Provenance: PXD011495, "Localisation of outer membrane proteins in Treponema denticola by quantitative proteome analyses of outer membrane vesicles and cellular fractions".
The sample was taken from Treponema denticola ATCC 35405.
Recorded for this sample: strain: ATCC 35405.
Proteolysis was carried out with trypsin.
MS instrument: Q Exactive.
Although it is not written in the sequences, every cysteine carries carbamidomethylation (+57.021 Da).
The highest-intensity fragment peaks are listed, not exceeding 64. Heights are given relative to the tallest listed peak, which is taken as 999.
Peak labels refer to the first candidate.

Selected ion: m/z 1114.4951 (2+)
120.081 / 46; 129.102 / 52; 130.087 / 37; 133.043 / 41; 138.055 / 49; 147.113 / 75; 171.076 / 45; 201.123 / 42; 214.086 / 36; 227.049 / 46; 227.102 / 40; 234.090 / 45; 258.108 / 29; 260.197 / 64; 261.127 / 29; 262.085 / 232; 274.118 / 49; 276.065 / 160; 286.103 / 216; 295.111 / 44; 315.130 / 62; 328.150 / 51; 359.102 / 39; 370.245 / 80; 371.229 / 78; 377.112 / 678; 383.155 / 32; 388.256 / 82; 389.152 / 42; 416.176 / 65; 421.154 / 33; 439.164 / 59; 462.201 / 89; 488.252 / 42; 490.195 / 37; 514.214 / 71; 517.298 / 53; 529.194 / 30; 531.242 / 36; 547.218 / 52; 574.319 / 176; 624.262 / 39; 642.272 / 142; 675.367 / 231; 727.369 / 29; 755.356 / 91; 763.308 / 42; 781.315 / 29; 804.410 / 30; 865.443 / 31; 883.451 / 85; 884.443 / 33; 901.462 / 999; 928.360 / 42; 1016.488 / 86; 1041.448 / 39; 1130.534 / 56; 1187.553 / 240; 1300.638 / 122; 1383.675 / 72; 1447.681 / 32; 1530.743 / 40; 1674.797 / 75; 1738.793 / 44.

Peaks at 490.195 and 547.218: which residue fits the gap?
The gap is 57.023, which matches glycine (G), residue mass 57.021.

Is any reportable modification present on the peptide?
Yep: oxidation on M8.

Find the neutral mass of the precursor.
The value is 2226.976 Da, the product of (m/z − 1.00728) and 2.

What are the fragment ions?
901.462 y8, 377.112 b3, 1187.553 y11, 262.085 b2, 675.367 y6, 574.319 y5, 276.065 internal-CD, 642.272 internal-PETGEQ, 1300.638 y12, 462.201 a4, 1016.488 y9, 883.451 y8-H2O, 388.256 y3, 370.245 y3-H2O, 371.229 y3-NH3, 1674.797 y16-CH4SO, 147.113 y1, 1383.675 y13-CH4SO, 514.214 internal-PETGE, 416.176 internal-TGEQ, 260.197 y2, 315.130 internal-GEQ, 439.164 internal-GSFM(ox), 1130.534 y10, 517.298 y4, 129.102 y1-H2O, 547.218 b5, 328.150 internal-PET, 120.081 immonium F, 234.090 a2, 1738.793 y16, 295.111 internal-FM(ox), 389.152 internal-CDI, 928.360 b8, 763.308 b7-H2O, 133.043 immonium C(cam), 227.102 internal-PE, 1530.743 y14-CH4SO, 359.102 b3-H2O, 130.087 y1-NH3, 490.195 b4, 884.443 y8-NH3, 1447.681 y13, 804.410 y7, 261.127 internal-M(ox)L, 258.108 internal-EQ, 781.315 b7

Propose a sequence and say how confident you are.
TCDIGSFM(ox)LGNDPETGEQIK, probability 99%

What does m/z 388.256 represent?
m/z 388.256: y3, the last 3 residues (QIK), charge 1+.

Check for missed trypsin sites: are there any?
Zero.

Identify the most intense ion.
m/z 901.462 corresponds to y8, i.e. the last 8 residues (PETGEQIK), charge 1+.

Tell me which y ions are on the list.
y1, y2, y3, y4, y5, y6, y7, y8, y9, y10, y11, y12, y13 and y16.